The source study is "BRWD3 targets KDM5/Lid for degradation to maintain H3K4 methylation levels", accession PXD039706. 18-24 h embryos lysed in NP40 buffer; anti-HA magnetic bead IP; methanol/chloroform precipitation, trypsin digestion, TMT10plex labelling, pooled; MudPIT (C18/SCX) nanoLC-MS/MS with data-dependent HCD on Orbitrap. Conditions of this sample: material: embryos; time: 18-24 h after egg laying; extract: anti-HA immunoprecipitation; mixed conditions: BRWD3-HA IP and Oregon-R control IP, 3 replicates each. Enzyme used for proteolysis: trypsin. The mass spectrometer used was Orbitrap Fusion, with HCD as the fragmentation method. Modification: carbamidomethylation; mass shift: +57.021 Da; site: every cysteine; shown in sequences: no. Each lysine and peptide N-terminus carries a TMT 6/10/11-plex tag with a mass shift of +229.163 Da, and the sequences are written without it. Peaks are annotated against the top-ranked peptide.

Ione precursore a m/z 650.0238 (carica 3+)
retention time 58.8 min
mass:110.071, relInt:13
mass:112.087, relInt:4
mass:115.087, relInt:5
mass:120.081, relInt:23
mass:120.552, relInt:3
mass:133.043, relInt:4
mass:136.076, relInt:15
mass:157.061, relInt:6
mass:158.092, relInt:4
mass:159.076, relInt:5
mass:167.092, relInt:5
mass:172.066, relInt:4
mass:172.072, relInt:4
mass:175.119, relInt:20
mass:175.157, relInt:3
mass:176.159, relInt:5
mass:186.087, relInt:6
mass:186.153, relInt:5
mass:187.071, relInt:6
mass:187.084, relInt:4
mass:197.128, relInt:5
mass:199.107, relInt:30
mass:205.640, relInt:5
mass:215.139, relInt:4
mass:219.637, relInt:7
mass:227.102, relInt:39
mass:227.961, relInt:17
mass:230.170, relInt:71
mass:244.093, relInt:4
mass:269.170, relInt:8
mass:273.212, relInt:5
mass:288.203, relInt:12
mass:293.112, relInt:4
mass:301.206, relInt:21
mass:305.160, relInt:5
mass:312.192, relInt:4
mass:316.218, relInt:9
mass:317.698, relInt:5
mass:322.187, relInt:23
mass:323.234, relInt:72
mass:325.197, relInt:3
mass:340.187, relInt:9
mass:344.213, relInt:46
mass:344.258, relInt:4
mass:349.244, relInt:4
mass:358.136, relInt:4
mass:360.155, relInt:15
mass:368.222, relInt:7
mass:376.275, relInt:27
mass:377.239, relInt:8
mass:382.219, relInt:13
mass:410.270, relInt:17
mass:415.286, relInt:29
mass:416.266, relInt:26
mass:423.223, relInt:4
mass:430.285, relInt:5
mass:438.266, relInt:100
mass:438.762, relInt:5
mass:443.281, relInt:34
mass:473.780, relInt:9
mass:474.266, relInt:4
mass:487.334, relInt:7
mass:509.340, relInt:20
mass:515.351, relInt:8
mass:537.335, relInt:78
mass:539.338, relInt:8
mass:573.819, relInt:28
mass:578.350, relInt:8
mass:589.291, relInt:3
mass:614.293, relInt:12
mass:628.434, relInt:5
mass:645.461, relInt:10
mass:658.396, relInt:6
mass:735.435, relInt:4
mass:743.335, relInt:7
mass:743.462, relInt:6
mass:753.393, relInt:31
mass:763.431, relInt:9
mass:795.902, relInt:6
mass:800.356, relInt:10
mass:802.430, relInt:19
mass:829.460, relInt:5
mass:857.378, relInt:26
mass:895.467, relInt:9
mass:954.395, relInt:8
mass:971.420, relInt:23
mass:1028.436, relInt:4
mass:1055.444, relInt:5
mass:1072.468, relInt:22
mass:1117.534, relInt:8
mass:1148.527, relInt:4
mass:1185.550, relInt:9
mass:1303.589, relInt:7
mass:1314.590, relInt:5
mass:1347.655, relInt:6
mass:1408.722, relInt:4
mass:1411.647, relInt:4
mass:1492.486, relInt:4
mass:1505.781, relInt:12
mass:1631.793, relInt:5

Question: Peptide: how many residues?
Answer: 13 residues in total.

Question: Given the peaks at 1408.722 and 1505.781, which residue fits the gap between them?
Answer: Gap of 97.059 observed, consistent with residue mass 97.053 for proline (P).

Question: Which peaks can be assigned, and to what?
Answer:
y1	376.275
y3	645.461
y3++	323.234
y5++	416.266
y6++	473.780
y8++	573.819
y10	1408.722
y11	1505.781
y11++	753.393
b1	344.213
b2	443.281
b5	802.430
b8	1117.534
b10	1303.589
y2-NH3	515.351
y3-NH3	628.434
y4-NH3	743.462
a1	316.218
a2	415.286
int. PFD	360.155
imm(R-NH3)	112.087
imm(F)	120.081
cleaved tag	230.170

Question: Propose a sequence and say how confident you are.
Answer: NVPFDAEDADLRK (confidence 99%)